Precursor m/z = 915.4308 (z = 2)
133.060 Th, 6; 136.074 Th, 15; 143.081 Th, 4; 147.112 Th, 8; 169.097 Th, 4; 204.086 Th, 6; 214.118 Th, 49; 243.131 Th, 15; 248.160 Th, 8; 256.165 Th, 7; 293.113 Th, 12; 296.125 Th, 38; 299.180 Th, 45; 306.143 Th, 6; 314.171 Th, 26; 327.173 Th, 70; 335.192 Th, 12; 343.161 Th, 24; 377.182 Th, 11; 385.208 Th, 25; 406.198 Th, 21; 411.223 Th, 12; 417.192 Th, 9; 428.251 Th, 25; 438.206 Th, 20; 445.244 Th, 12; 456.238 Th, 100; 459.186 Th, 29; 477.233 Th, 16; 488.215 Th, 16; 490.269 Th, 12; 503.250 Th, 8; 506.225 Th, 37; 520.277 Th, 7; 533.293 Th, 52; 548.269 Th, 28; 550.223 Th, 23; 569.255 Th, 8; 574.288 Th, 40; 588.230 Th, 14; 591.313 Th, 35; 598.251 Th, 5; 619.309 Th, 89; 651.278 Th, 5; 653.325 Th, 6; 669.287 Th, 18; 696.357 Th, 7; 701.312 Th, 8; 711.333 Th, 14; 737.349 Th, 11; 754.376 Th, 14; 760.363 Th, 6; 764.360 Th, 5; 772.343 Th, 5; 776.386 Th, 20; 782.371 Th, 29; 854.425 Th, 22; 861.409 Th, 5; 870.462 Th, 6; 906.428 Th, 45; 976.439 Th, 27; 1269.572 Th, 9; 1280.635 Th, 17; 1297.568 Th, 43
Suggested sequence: YDRDPLTDGTYPTSTK
Estimated confidence: confident, 99%
Monoisotopic mass: 1828.8479 Da | Precursor error: -0.5 ppm | Explained intensity: 25% | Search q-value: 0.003 | Organism: Heligmosomoides polygyrus
Explained peaks: 136.074 Y immonium | 147.112 y1 | 248.160 y2 | 335.192 y3 | 417.192 b3-H2O | 533.293 y5 | 550.223 b4 | 696.357 y6 | 760.363 b6 | 776.386 y14++ | 854.425 y8 | 861.409 b7 | 906.428 parent-H2O++ | 976.439 b8 | 1269.572 a11 | 1280.635 y12 | 1297.568 b11

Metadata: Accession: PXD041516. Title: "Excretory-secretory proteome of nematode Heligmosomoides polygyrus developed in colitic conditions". The sample comes from Heligmosomoides polygyrus bakeri. Proteolysis: trypsin. What were the spectra measured on? LTQ Orbitrap Elite.